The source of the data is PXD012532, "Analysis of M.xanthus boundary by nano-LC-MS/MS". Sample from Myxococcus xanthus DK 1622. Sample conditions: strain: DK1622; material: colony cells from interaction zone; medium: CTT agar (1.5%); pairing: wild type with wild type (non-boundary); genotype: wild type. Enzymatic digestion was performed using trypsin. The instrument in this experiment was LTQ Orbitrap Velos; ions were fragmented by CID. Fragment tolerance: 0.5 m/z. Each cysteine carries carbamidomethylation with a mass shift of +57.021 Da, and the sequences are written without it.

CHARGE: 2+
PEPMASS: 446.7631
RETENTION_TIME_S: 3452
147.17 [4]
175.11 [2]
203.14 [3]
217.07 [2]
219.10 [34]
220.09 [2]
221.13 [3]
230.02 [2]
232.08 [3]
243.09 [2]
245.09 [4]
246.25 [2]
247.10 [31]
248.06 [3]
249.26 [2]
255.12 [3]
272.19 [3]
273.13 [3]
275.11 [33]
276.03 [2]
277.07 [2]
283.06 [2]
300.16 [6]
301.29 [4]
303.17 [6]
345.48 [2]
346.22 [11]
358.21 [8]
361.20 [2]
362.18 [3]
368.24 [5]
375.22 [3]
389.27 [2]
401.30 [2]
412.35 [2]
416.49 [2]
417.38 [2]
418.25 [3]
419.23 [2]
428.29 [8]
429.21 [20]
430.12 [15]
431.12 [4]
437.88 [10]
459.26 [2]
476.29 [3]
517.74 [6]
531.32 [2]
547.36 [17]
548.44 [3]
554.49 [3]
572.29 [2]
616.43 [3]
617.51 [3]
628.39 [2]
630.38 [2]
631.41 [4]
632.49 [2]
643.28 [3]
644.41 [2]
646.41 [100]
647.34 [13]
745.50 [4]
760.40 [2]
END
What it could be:
#1 FVVATLDK (99%)
Monoisotopic mass: 891.5066 Da
Mass error: +5.7 ppm
Backbone bonds with an ion: 7 of 7
Taxon: Myxococcus xanthus
Observed mass: 891.512 Da
Residues the ladder does not order: none
Annotation: 646.41 (y6) | 219.10 (a2) | 247.10 (b2) | 547.36 (y5) | 647.34 (y6 13C) | 346.22 (b3) | 437.88 (parent-H2O++) | 358.21 (y3-NH3) | 147.17 (y1) | 631.41 (b6) | 745.50 (y7) | 548.44 (y5 13C) | 476.29 (y4) | 375.22 (y3) | 417.38 (b4) | 628.39 (y6-H2O) | 389.27 (a4) | 459.26 (y4-NH3)